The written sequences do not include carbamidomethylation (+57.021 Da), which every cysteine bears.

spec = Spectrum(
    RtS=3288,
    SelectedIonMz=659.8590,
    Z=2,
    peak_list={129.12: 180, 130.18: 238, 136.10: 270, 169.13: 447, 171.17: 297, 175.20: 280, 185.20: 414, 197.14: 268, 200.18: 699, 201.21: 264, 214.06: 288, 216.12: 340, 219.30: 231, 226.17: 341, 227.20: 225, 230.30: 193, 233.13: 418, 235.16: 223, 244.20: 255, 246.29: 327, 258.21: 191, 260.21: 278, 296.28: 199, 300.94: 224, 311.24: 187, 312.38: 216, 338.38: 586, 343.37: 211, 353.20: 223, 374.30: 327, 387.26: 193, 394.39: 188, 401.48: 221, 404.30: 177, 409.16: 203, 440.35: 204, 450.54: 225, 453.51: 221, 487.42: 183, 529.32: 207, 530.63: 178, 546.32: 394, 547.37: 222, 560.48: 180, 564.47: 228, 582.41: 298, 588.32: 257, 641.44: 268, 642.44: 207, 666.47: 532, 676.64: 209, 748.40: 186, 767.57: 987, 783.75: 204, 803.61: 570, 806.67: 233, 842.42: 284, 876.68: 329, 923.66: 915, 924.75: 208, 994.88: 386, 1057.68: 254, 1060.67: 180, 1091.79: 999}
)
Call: NLPAGVTYVQTR
Probability correct: 99%
Runners-up: n/a
Modifications: none | Calculated monoisotopic mass: 1317.7041 Da | Precursor error: -0.5 ppm | Intensity explained: 29% | Cleavages seen: 6 of 11 | Species: Deinococcus radiodurans | Order not fixed by the main ion series: N1-L2, P3-A4, G5-V6, Y8-V9, Q10-T11
Annotation:
136.10 imm(Y)
175.20 y(1)
200.18 a(2)
404.30 y(3)
453.51 b(5) or y(8)-H2O(2+)
546.32 y(10)(2+)
666.47 y(5)
767.57 y(6)
923.66 y(8)
924.75 y(8) M+1
1091.79 y(10)

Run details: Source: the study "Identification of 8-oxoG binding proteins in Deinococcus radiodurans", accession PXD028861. Sample species: Deinococcus radiodurans R1 = ATCC 13939 = DSM 20539. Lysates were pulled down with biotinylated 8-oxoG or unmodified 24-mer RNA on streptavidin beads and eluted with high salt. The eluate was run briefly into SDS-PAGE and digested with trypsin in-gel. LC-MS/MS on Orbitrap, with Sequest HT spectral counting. Conditions of this sample: strain: R1 (ATCC 13939); material: whole-cell lysate; genotype: wild type; treatment: 8-oxoG-modified RNA bait; medium: TGY; time: harvested at OD600 0.8; extract: RNA affinity pull-down eluate. Digestion of the proteins employed trypsin. MS/MS fragmentation: HCD. Expect fragment mass errors of up to 0.5 m/z.